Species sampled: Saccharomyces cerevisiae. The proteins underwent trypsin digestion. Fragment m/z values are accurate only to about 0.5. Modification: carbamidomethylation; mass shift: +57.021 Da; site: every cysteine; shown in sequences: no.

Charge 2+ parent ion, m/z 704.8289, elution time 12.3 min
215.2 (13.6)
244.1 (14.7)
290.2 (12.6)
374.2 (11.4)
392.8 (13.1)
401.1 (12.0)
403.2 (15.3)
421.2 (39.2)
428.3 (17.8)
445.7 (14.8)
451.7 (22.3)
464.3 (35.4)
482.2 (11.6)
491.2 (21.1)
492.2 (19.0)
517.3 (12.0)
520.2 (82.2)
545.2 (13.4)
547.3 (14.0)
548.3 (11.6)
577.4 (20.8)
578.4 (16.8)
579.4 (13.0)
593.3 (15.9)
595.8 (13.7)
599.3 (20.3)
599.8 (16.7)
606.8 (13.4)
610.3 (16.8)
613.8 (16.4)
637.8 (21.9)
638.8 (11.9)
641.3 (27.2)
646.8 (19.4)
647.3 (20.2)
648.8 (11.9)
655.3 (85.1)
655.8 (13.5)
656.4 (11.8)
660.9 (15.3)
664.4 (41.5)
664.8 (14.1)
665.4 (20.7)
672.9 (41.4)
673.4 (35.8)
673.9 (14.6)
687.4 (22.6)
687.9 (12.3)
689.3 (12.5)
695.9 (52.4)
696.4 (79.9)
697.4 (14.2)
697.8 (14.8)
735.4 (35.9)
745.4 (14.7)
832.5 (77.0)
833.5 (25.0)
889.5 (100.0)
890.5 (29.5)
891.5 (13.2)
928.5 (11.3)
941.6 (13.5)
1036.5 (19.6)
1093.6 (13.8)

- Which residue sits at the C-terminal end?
  That is arginine (R).

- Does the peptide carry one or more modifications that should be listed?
  Yes, modified as follows: oxidation on M5.

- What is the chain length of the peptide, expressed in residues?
  Length: 14 residues.

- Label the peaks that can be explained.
  464.3 (y4+), 664.4 (y6+), 735.4 (y7+), 832.5 (y8+), 889.5 (y9+), 1036.5 (y10+), 1093.6 (y11+), 547.3 (y11++), 655.3 (y13++), 520.2 (b5+), 745.4 (b8+), 647.3 (y6-NH3+), 577.4 (y5+ or b6+), 695.9 (precursor-H2O++), 833.5 (y8+ M+1), 890.5 (y9+ M+1)

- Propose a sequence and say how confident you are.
  VTDGM[Oxidation]GPASLSMAR (high, 99%)

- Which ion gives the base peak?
  m/z 889.5 corresponds to y9+, i.e. the last 9 residues (GPASLSMAR), charge 1+.